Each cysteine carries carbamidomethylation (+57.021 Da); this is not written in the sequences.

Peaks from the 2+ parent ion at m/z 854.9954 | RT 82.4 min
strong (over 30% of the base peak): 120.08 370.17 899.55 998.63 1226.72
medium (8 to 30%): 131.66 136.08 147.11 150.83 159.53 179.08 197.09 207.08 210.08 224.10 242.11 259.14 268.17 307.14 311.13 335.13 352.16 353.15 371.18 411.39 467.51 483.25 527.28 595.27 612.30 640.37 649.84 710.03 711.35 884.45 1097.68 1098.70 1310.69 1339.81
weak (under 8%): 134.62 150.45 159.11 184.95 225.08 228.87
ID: (+42.01)-QAQIEVVPSASALIIK
Reliability: long shot, 30%
Alternatives: nothing close
Observed mass: 1707.976 Da
Peak identities:
y1 147.11
b2-H2O 224.10
b2-NH3 225.08
b2 242.11
b3-H2O 352.16
b3-NH3 353.15
b3 370.17
b4 483.25
int(PSASAL) 527.28
b5-NH3 595.27
b5 612.30
b6 711.35
y9 899.55
y10 998.63
y11 1097.68
y12 1226.72
y13 1339.81

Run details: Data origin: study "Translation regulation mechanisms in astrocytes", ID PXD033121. The sample was prepared from Mus musculus. The protein sample was treated with trypsin for digestion. The measurements used Q Exactive HF as the mass spectrometer and HCD for fragmentation.